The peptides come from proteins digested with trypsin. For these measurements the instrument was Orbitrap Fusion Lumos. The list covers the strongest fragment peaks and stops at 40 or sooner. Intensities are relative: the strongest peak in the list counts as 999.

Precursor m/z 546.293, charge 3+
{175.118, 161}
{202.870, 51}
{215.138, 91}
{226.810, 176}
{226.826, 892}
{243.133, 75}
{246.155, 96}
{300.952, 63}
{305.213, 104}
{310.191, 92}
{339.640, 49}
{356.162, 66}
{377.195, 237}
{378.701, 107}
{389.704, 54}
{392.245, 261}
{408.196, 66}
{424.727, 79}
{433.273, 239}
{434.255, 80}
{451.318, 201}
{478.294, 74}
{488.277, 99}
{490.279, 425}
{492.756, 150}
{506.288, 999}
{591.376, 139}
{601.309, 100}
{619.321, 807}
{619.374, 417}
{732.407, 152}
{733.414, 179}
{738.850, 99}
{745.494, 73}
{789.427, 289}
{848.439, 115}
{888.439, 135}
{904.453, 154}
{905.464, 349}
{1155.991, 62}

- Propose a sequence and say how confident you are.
  (+304.21)-SNLNDGIELMAR [99%]

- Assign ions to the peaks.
  506.29 b2, 619.32 y5, 490.28 y4, 619.37 b3, 905.46 b6, 789.43 y7, 392.25 b1, 377.20 y3, 733.41 b4, 175.12 y1, 904.45 y8, 732.41 y6, 591.38 a3, 888.44 b6-NH3, 848.44 b5, 305.21 whole tag, 601.31 y5-H2O, 488.28 b2-H2O, 246.16 y2, 215.14 IE-CO internal, 243.13 IE internal, 478.29 a2

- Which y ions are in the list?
  y1, y2, y3, y4, y5, y6, y7 and y8.

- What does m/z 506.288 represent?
  At m/z 506.288: b2, corresponding to the first 2 residues (SN), charge 1+.

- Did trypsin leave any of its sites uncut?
  No.

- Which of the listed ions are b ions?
  b1, b2, b3, b4, b5 and b6.